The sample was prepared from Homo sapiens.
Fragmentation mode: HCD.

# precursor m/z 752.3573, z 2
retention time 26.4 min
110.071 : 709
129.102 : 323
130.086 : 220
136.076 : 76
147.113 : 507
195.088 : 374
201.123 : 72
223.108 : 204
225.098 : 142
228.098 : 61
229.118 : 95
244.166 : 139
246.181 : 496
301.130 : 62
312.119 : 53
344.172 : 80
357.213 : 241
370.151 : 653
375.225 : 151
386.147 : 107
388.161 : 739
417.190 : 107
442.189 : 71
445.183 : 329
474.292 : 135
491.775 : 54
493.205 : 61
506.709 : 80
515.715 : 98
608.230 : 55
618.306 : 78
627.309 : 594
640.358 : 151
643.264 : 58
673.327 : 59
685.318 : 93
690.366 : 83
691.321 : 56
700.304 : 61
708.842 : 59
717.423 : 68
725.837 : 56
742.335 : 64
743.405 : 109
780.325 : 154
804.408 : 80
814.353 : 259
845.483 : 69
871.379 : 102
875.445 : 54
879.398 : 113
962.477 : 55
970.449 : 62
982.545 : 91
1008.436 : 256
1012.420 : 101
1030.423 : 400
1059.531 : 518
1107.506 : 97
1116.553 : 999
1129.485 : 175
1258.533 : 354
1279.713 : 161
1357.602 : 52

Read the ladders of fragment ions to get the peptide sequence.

The neutral mass calculated from the precursor m/z 752.3573 and charge 2+ is 1502.700 Da.

y ladder, starting at 19.018 for water plus a proton, read from the C-terminus:
y1 147.113: +128.095 = K
y2 246.181: +99.068 = V
y3 375.225: +129.044 = E
y4 474.292: +99.067 = V
y6 690.366: +216.074 = perhaps D + T, or E + S (order unknown)
y7 804.408: +114.042 = N
y8 875.445: +71.037 = A
y9 962.477: +87.032 = S
y10 1059.531: +97.054 = P
y11 1116.553: +57.022 = G
From the end of the y ladder to the whole peptide (MH+): 387.15 = residues not identified by this step

Start at 1.007 (a proton) and follow the b series from the N-terminus:
b 388.161: +387.154 = residues not identified by this step
b 445.183: +57.022 = G
b 700.304: +255.121 = residues not identified by this step
b 814.353: +114.049 = N
b 1030.423: +216.070 = perhaps D + T, or E + S (order unknown)
b 1129.485: +99.062 = V
b 1258.533: +129.048 = E
b 1357.602: +99.069 = V
From the last b ion to the whole peptide (MH+ - H2O): 128.09 = K

The steps fix [387.154 Da]GPSAN[216.070 Da]VEVK, where a mass stands for residues that they leave open.

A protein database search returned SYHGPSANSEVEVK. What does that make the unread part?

SYH accounts for the 387.154 gap (calc. 387.154).
SE accounts for the 216.070 gap (calc. 216.075).
Total: 1502.700 Da calculated, 1502.700 Da from the precursor.

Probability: 0.99
Assignments:
- immonium H, 110.071
- y_1-H2O, 129.102
- y_1-NH3, 130.086
- immonium Y, 136.076
- y_1, 147.113
- HG internal, 195.088
- EV-CO internal, 201.123
- a_2, 223.108
- EV internal, 229.118
- y_2, 246.181
- YH internal, 301.130
- y_3-H2O, 357.213
- b_3-H2O, 370.151
- y_3, 375.225
- b_3, 388.161
- a_4, 417.190
- b_9-H2O++, 442.189
- b_4, 445.183
- y_4, 474.292
- b_10-H2O++, 506.709
- b_10++, 515.715
- y_12-H2O++, 618.306
- y_12++, 627.309
- y_6, 690.366
- b_7, 700.304
- y_13++, 708.842
- y_7, 804.408
- b_8, 814.353
- y_8, 875.445
- y_9, 962.477
- b_10-H2O, 1012.420
- b_10, 1030.423
- y_10, 1059.531
- y_11, 1116.553
- b_11, 1129.485
- b_12, 1258.533
- b_13, 1357.602